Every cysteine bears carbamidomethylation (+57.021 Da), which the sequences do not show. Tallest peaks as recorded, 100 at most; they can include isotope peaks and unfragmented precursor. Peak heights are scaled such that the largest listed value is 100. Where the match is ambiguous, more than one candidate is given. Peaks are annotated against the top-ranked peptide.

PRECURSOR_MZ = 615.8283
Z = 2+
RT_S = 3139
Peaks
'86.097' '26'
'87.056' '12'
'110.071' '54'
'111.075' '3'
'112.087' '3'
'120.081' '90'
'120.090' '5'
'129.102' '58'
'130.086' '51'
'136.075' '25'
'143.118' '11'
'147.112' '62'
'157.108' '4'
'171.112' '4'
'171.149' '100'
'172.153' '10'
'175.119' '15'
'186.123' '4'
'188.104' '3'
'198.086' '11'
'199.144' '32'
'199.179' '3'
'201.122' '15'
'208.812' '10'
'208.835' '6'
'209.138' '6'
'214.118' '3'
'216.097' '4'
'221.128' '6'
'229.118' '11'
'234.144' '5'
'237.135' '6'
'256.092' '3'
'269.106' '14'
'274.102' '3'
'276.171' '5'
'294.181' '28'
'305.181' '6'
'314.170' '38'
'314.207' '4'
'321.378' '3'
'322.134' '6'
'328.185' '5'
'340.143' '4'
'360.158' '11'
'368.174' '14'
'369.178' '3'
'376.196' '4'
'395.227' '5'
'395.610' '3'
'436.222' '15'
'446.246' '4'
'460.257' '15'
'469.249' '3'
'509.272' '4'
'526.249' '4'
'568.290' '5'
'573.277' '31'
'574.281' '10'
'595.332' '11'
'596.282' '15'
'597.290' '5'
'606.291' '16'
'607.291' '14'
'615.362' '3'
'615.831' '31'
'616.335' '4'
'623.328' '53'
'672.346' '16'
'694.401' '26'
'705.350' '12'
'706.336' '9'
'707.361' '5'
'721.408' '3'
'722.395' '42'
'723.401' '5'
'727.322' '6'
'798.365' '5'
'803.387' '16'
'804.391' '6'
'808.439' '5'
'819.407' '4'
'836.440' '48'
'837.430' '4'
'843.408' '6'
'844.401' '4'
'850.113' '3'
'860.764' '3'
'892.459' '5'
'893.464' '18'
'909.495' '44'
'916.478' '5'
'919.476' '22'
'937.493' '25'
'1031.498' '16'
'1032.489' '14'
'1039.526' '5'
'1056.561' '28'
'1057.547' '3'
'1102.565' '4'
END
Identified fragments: 147.112: y1, 294.181: y2, 395.227: y3, 509.272: y4, 623.328: b5, 722.395: b6, 836.440: b7, 937.493: b8, 469.249: b8 2+, 129.102: y1-H2O, 130.086: y1-NH3, 276.171: y2-H2O, 1056.561: y9-H2O, 1057.547: y9-NH3, 819.407: b7-NH3, 919.476: b8-H2O, 595.332: a5, 694.401: a6, 808.439: a7, 909.495: a8, 615.831: p 2+, 87.056: imm(N), 112.087: imm(R-NH3), 120.081: imm(F), 136.075: imm(Y), 616.335: p 2+ isotope, 723.401: b6 isotope
Likeliest peptide: RVGFYVNTFK
Conf.: 0.99
Modified residues: none | Chemical formula: C59H87N15O14 | Theoretical neutral mass: 1229.6557 Da | Precursor error: -11.1 ppm | Share of listed intensity explained: 47% | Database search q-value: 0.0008 | Taxon: Felis catus | Neutral mass: 1229.642 Da

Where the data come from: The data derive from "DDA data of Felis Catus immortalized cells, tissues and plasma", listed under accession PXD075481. The sample derives from Felis catus. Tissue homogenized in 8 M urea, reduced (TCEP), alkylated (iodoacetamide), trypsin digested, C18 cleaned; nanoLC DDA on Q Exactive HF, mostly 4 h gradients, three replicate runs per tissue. Recorded for this sample: material: brain tissue; health: healthy. Proteolytic enzyme: trypsin. These are HCD spectra acquired on Q Exactive HF.